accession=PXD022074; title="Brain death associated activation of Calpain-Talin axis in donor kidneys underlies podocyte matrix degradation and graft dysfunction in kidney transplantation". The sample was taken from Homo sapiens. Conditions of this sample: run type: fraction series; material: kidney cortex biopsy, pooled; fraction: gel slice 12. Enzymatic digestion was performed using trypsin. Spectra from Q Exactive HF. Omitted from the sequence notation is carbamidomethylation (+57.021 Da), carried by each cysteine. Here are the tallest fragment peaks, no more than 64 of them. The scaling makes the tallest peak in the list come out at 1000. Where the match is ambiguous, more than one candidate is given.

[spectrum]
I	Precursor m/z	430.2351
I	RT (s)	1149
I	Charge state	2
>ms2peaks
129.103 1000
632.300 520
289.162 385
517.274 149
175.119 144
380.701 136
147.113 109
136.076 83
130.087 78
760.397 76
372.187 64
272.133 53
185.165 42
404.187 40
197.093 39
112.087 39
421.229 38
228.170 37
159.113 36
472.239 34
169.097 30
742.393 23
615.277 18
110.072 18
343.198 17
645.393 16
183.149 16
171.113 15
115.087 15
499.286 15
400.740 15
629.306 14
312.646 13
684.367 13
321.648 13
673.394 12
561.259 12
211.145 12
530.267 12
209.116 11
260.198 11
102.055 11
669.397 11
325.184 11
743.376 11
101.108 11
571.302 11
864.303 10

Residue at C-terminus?
R, arginine.

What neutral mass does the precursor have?
858.456 Da [(m/z − 1.00728) × 2].

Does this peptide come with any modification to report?
Negative.

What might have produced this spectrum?
VKDLDNR (0.99)

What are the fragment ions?
- 175.119: y1 +R
- 289.162: y2 +N
- 404.187: y3 +D
- 517.274: y4 +L
- 632.300: y5 +D
- 760.397: y6 +K
- 380.701: y6++
- 228.170: b2 +VK
- 343.198: b3 +D
- 571.302: b5 +LD
- 272.133: y2-NH3
- 615.277: y5-NH3
- 742.393: y6-H2O
- 743.376: y6-NH3
- 372.187: y6-NH3++
- 211.145: b2-NH3
- 325.184: b3-H2O
- 421.229: parent-H2O++
- 472.239: KDLD internal
- 101.108: K immonium
- 112.087: R-NH3 immonium

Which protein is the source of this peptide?
Dolichyl-diphosphooligosaccharide--protein glycosyltransferase subunit STT3A (STT3A, P46977), residues 694 to 700.